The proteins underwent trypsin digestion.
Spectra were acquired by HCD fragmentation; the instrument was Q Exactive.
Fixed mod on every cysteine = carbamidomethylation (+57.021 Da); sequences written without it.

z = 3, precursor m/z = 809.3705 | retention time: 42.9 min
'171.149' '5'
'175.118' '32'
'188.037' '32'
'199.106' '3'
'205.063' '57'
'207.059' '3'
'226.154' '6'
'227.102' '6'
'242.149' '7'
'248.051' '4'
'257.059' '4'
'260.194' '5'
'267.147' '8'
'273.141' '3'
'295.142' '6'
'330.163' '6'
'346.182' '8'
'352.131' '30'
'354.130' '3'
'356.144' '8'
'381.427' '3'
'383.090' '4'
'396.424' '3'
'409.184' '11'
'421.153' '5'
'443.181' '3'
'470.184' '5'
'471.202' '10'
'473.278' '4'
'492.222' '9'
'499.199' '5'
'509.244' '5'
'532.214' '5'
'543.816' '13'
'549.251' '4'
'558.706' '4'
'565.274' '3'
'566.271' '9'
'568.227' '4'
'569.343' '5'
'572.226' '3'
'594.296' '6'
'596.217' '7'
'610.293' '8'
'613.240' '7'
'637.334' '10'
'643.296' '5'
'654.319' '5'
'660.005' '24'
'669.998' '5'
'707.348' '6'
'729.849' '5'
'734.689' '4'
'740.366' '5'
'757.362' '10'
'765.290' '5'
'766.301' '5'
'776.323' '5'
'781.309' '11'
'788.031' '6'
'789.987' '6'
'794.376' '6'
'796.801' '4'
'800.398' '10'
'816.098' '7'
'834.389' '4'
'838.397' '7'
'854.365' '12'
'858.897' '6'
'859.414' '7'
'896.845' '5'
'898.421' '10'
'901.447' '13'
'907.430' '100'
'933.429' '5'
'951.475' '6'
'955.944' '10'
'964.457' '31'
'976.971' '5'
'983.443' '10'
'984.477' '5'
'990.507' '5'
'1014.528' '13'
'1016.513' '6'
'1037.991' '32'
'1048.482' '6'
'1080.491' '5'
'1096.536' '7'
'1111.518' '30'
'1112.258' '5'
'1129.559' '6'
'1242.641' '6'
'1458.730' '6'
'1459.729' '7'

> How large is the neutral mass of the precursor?
In daltons, 2425.090, from (m/z − 1.00728) × 3.

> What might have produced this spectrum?
1. GM[+15.9949]FFNPEESELDLTYGNRYK | confident, 99%

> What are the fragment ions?
y15++ at 907.43; b2 at 205.06; y17++ at 1037.99; y16++ at 964.46; b3 at 352.13; y18++ at 1111.52; y8 at 1014.53; y7 at 901.45; int. FFN at 409.18; y15-H2O++ at 898.42; y6 at 800.40; y16-NH3++ at 955.94; y5 at 637.33; a4 at 471.20; int. PEE at 356.14; int. FF-CO at 267.15; b5-NH3 at 596.22; y12 13C at 1459.73; b5 at 613.24; y12 at 1458.73; y14++ at 858.90; y9 at 1129.56; y10 at 1242.64; int. PE at 227.10; int. SEL at 330.16; int. FF at 295.14; y13++ at 794.38; p-CH4SO+++ at 788.03; int. NPEE at 470.18; b4 at 499.20; int. PE-CO at 199.11

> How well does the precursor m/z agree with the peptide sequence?
The calculated m/z comes out at 809.3705, for an error of 0.0 ppm.